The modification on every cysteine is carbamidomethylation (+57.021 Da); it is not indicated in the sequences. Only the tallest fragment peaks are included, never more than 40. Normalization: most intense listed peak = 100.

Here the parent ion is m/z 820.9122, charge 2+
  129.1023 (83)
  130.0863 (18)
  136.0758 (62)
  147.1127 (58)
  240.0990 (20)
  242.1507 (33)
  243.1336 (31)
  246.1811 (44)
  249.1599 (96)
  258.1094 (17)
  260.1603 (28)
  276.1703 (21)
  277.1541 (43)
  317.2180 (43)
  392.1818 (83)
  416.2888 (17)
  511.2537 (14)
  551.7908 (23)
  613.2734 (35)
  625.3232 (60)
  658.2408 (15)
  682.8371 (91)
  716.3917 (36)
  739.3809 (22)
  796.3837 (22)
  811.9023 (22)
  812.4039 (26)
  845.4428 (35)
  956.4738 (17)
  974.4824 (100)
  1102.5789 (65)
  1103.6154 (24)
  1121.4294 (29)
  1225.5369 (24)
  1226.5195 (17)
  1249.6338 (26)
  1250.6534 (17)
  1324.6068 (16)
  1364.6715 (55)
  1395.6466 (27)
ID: YIDFKEEGNEVAVK
Confidence in the match: almost certain
Alternative assignments: n/a
Formula: C74H113N17O25
Calculated monoisotopic mass: 1639.8094 Da
Bonds covered: 11 of 13
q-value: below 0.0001
Observed mass: 1639.810 Da
Fragment ions:
y1-H2O: 129.1023
y1-NH3: 130.0863
immonium Y: 136.0758
y1: 147.1127
y2: 246.1811
a2: 249.1599
int(FK): 276.1703
b2: 277.1541
y3: 317.2180
b3: 392.1818
y4: 416.2888
y10(2+): 551.7908
b10(2+): 613.2734
y11(2+): 625.3232
y12(2+): 682.8371
y7: 716.3917
y13(2+): 739.3809
b6: 796.3837
prec-H2O(2+): 811.9023
prec-NH3(2+): 812.4039
y8: 845.4428
y9-H2O: 956.4738
y9: 974.4824
y10: 1102.5789
b10: 1225.5369
y11: 1249.6338
b11: 1324.6068
y12: 1364.6715
b12: 1395.6466

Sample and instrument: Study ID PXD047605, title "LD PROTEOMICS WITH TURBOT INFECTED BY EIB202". Organism: Scophthalmus maximus. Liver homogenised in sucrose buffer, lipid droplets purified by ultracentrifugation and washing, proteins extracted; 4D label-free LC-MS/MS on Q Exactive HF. Digestion of the proteins employed trypsin. MS2 spectra: HCD, acquired on Q Exactive HF.